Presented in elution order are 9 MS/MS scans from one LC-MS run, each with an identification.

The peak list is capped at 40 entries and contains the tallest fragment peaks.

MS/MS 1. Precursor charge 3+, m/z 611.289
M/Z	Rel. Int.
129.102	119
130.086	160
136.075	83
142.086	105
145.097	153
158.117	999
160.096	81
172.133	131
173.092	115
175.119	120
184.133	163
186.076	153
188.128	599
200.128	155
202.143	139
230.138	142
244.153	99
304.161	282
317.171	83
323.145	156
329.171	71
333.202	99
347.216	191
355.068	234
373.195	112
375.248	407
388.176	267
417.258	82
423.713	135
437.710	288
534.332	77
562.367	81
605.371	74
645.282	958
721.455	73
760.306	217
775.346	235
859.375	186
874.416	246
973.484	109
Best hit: TAAGHHAEVVVDPEDER (prob. 99%)
Monoisotopic mass: 1830.8497 Da
Fragment assignments:
m/z 145.097: a(2)
m/z 173.092: b(2)
m/z 175.119: y(1)
m/z 304.161: y(2)
m/z 323.145: y(5)^2
m/z 388.176: b(8)^2
m/z 437.710: b(9)^2
m/z 645.282: y(5)
m/z 760.306: y(6)
m/z 775.346: b(8)
m/z 859.375: y(7)
m/z 874.416: b(9)
m/z 973.484: b(10)

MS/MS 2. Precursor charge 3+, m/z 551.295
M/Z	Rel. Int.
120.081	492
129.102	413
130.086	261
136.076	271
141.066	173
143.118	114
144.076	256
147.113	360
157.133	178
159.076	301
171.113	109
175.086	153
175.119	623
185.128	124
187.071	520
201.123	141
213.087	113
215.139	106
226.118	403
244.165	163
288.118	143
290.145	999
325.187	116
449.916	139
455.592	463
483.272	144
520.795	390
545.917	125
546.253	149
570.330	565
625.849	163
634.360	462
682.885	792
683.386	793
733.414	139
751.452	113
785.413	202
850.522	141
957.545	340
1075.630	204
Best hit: GETPQVAVIVRPDDR (prob. 99%)
Monoisotopic mass: 1650.8689 Da
Fragment assignments:
m/z 143.118: int(VA-CO)
m/z 159.076: a(2)
m/z 171.113: int(VA)
m/z 175.119: y(1)
m/z 187.071: b(2)
m/z 213.087: int(PD)
m/z 226.118: int(PQ)
m/z 288.118: b(3)
m/z 290.145: y(2)
m/z 325.187: int(PQV)
m/z 455.592: y(12)^3
m/z 520.795: y(9)^2
m/z 570.330: y(10)^2
m/z 625.849: y(11)-NH3^2
m/z 634.360: y(11)^2
m/z 682.885: y(12)^2
m/z 683.386: y(12)^2 M+1
m/z 733.414: y(13)^2

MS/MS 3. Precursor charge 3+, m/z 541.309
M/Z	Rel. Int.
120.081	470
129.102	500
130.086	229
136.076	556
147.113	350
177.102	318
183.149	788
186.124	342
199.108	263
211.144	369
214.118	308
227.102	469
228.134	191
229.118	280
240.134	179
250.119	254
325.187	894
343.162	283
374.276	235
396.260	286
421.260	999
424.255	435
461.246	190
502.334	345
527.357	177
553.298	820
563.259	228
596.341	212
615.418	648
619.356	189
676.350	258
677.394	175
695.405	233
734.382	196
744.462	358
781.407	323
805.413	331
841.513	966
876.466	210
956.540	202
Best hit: PLNVEIDPEIQKVK (prob. 99%)
Monoisotopic mass: 1620.9087 Da
Fragment assignments:
m/z 129.102: y(1)-H2O
m/z 130.086: y(1)-NH3
m/z 147.113: y(1)
m/z 183.149: a(2)
m/z 186.124: int(NV-CO)
m/z 199.108: int(PE-CO)
m/z 211.144: b(2)
m/z 214.118: int(NV)
m/z 227.102: int(PE)
m/z 228.134: int(LN)
m/z 229.118: int(VE)
m/z 325.187: b(3)
m/z 343.162: int(NVE)
m/z 374.276: y(3)
m/z 396.260: a(4)
m/z 421.260: y(7)^2
m/z 424.255: b(4)
m/z 502.334: y(4)
m/z 553.298: b(5)
m/z 596.341: int(PEIQK)
m/z 615.418: y(5)
m/z 695.405: int(PEIQKV)
m/z 744.462: y(6)
m/z 781.407: b(7)
m/z 841.513: y(7)
m/z 956.540: y(8)

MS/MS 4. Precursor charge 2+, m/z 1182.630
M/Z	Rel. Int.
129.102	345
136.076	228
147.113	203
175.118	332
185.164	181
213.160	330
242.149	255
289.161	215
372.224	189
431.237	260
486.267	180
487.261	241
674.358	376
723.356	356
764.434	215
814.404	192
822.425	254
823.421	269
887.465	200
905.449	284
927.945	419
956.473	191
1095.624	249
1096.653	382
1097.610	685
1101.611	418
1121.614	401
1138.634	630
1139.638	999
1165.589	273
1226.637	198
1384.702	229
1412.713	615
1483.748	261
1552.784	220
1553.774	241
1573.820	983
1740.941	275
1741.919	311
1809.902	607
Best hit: VLLQTPTQAGEEPLNVGSVAAGGR (prob. 90%)
Monoisotopic mass: 2363.2445 Da
Fragment assignments:
m/z 175.118: y(1)
m/z 185.164: a(2)
m/z 213.160: b(2)
m/z 242.149: int(LQ)
m/z 289.161: y(3)
m/z 431.237: y(5)
m/z 674.358: y(8)
m/z 887.465: y(10)
m/z 905.449: y(19)^2
m/z 1097.610: y(12)
m/z 1226.637: y(13)
m/z 1412.713: y(15)
m/z 1483.748: y(16)
m/z 1573.820: b(15)-H2O
m/z 1809.902: y(19)

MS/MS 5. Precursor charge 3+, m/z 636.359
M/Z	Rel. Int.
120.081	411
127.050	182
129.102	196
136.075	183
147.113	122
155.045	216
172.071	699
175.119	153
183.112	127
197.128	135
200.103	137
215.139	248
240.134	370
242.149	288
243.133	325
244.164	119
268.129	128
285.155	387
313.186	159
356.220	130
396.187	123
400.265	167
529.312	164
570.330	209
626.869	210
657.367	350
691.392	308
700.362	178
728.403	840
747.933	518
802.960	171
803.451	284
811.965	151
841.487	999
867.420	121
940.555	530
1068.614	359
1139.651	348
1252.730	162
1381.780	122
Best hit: GNLQLELAQVLAQERPK (prob. 99%)
Monoisotopic mass: 1906.0636 Da
Fragment assignments:
m/z 129.102: y(1)-H2O
m/z 147.113: y(1)
m/z 155.045: b(2)-NH3
m/z 172.071: b(2)
m/z 200.103: int(AQ)
m/z 215.139: int(LE-CO)
m/z 242.149: int(LQ)
m/z 243.133: int(LE)
m/z 244.164: y(2)
m/z 268.129: b(3)-NH3
m/z 285.155: b(3)
m/z 313.186: int(LAQ)
m/z 356.220: int(LEL)
m/z 396.187: b(4)-NH3
m/z 400.265: y(3)
m/z 529.312: y(4)
m/z 570.330: y(10)^2
m/z 626.869: y(11)^2
m/z 657.367: y(5)
m/z 691.392: y(12)^2
m/z 728.403: y(6)
m/z 747.933: y(13)^2
m/z 802.960: y(14)-H2O^2
m/z 803.451: y(14)-NH3^2
m/z 811.965: y(14)^2
m/z 841.487: y(7)
m/z 940.555: y(8)
m/z 1068.614: y(9)
m/z 1139.651: y(10)
m/z 1252.730: y(11)
m/z 1381.780: y(12)

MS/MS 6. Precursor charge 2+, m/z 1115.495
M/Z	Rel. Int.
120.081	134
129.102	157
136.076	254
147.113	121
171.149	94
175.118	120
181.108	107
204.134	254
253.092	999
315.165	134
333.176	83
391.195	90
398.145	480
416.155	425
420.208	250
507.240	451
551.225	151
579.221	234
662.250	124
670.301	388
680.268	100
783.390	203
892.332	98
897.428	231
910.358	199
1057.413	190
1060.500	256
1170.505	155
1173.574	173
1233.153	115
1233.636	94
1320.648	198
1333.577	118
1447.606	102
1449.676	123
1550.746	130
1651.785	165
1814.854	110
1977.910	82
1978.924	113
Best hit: HDYYTTEFLYNLYSSEGK (prob. 99%)
Monoisotopic mass: 2228.9902 Da
Fragment assignments:
m/z 120.081: imm. F
m/z 129.102: y(1)-H2O
m/z 136.076: imm. Y
m/z 147.113: y(1)
m/z 204.134: y(2)
m/z 253.092: b(2)
m/z 315.165: y(3)-H2O
m/z 333.176: y(3)
m/z 391.195: int(LYN)
m/z 398.145: b(3)-H2O
m/z 416.155: b(3)
m/z 420.208: y(4)
m/z 507.240: y(5)
m/z 551.225: a(4)
m/z 579.221: b(4)
m/z 662.250: b(5)-H2O
m/z 670.301: y(6)
m/z 680.268: b(5)
m/z 783.390: y(7)
m/z 892.332: b(7)-H2O
m/z 897.428: y(8)
m/z 910.358: b(7)
m/z 1057.413: b(8)
m/z 1060.500: y(9)
m/z 1170.505: b(9)
m/z 1173.574: y(10)
m/z 1320.648: y(11)
m/z 1333.577: b(10)
m/z 1447.606: b(11)
m/z 1449.676: y(12)
m/z 1550.746: y(13)
m/z 1651.785: y(14)
m/z 1814.854: y(15)
m/z 1977.910: y(16)
m/z 1978.924: y(16) M+1

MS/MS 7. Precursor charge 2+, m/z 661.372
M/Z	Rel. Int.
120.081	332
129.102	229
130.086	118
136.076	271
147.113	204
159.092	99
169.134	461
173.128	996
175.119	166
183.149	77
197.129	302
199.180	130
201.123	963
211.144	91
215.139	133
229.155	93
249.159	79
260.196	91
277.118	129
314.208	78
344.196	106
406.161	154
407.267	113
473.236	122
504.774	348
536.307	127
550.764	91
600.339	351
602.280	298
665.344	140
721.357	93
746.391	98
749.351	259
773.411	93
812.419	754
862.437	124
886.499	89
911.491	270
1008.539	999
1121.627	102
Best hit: SLLPVFEEFLK (prob. 99%)
Monoisotopic mass: 1320.7329 Da
Fragment assignments:
m/z 120.081: imm. F
m/z 129.102: y(1)-H2O
m/z 130.086: y(1)-NH3
m/z 147.113: y(1)
m/z 169.134: int(PV-CO)
m/z 173.128: a(2)
m/z 183.149: int(LP-CO)
m/z 197.129: int(PV)
m/z 201.123: b(2)
m/z 211.144: int(LP)
m/z 260.196: y(2)
m/z 277.118: int(FE)
m/z 314.208: b(3)
m/z 344.196: int(PVF)
m/z 406.161: int(FEE)
m/z 407.267: y(3)
m/z 473.236: int(PVFE)
m/z 504.774: y(8)^2
m/z 536.307: y(4)
m/z 602.280: int(PVFEE)
m/z 665.344: y(5)
m/z 749.351: int(PVFEEF)
m/z 812.419: y(6)
m/z 911.491: y(7)
m/z 1008.539: y(8)
m/z 1121.627: y(9)

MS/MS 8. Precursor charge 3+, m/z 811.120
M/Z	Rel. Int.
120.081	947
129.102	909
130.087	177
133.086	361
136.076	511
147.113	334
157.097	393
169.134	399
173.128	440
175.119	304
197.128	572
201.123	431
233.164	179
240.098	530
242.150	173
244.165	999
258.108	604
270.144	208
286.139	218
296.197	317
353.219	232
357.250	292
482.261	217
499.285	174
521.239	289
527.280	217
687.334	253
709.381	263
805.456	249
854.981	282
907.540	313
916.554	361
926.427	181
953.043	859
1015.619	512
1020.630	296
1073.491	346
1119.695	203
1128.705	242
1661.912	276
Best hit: GVEQLPVVFEDVVLHQATILPK (prob. 99%)
Monoisotopic mass: 2430.3522 Da
Fragment assignments:
m/z 120.081: imm. F
m/z 129.102: a(2)
m/z 130.087: y(1)-NH3
m/z 147.113: y(1)
m/z 157.097: b(2)
m/z 169.134: int(PV-CO)
m/z 197.128: int(PV)
m/z 240.098: int(EQ-H2O)
m/z 242.150: int(QL)
m/z 244.165: y(2)
m/z 258.108: int(EQ)
m/z 286.139: b(3)
m/z 296.197: int(PVV)
m/z 357.250: y(3)
m/z 499.285: a(5)
m/z 527.280: b(5)
m/z 687.334: int(PVVFED)
m/z 805.456: y(14)^2
m/z 854.981: y(15)^2
m/z 907.540: y(8)
m/z 953.043: y(17)^2
m/z 1020.630: y(9)
m/z 1119.695: y(10)
m/z 1661.912: b(15)

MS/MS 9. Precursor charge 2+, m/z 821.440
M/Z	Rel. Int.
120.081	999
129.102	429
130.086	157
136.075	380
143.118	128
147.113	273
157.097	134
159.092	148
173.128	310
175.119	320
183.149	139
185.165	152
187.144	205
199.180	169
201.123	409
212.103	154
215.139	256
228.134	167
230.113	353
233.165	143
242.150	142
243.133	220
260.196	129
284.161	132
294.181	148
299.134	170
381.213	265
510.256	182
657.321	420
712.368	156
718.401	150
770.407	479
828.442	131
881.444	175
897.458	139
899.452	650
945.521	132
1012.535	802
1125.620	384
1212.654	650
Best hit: LSTQSLIELFESFK (prob. 99%)
Monoisotopic mass: 1640.8661 Da
Fragment assignments:
m/z 120.081: imm. F
m/z 129.102: y(1)-H2O
m/z 130.086: y(1)-NH3
m/z 147.113: y(1)
m/z 173.128: a(2)
m/z 201.123: b(2)
m/z 212.103: int(TQ-H2O)
m/z 215.139: int(IE-CO)
m/z 230.113: int(TQ)
m/z 243.133: int(IE)
m/z 284.161: b(3)-H2O
m/z 294.181: y(2)
m/z 381.213: y(3)
m/z 510.256: y(4)
m/z 657.321: y(5)
m/z 770.407: y(6)
m/z 881.444: y(7)-H2O
m/z 899.452: y(7)
m/z 1012.535: y(8)
m/z 1125.620: y(9)
m/z 1212.654: y(10)

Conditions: Organism of origin: Homo sapiens. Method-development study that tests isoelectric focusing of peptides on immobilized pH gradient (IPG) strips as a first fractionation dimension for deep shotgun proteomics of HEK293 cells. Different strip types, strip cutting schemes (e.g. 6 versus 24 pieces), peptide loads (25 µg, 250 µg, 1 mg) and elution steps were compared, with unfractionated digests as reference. Sample details: run type: fraction series; strain: HEK293; material: cells; dose: 250 µg peptide; fraction: 03. Ion dissociation was performed by HCD.